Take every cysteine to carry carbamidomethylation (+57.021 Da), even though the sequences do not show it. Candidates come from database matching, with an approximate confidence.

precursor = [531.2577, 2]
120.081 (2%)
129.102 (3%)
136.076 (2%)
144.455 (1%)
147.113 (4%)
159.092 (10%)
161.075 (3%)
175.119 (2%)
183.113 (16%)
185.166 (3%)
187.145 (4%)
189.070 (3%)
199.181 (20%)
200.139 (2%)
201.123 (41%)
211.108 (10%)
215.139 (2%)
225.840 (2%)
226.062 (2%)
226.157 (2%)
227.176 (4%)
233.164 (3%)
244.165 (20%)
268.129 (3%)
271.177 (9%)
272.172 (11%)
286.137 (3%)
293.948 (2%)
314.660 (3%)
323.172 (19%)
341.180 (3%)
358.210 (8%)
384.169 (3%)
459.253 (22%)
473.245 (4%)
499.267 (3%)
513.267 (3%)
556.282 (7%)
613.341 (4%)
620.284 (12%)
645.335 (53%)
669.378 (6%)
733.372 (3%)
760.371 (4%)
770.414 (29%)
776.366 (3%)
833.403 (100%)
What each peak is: 147.11 is y1 +K | 244.17 is y2 +P | 358.21 is y3 +N | 459.25 is y4 +T | 645.34 is y5 +W | 323.17 is y5²⁺ | 776.37 is y6 +M | 833.40 is y7 +G | 286.14 is b3 +EVG | 129.10 is y1-H2O | 226.16 is y2-H2O | 341.18 is y3-NH3 | 314.66 is y5-NH3²⁺ | 211.11 is b2-H2O | 268.13 is b3-H2O | 201.12 is a2 | 161.08 is int. GM-CO | 189.07 is int. GM | 159.09 is immonium W
Top candidate: EVGMWTNPK (0.99)
PTMs: none
Monoisotopic mass: 1060.5012 Da
Error: -0.3 ppm
Share of listed intensity explained: 66%
Bond coverage: 7 of 8
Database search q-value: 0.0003
Protein: Uncharacterized protein LOC113500661 isoform X1 (LOC113500661, A0A7E5W9K7)
Protein's organism: Trichoplusia ni
Measured neutral mass: 1060.501 Da
Stretches of unproven order: E1-V2

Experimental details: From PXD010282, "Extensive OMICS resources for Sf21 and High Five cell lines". The study's record names Spodoptera frugiperda and Trichoplusia ni. Sample conditions: strain: High Five; material: cells; extract: tryptic peptides, high pH reversed-phase prefractionated; method: MaxQuant Andromeda peak list, HCD FTMS. Protease for the digest: trypsin. The peak lists were processed by MaxQuant, which moves fragments of known charge to their 1+ m/z.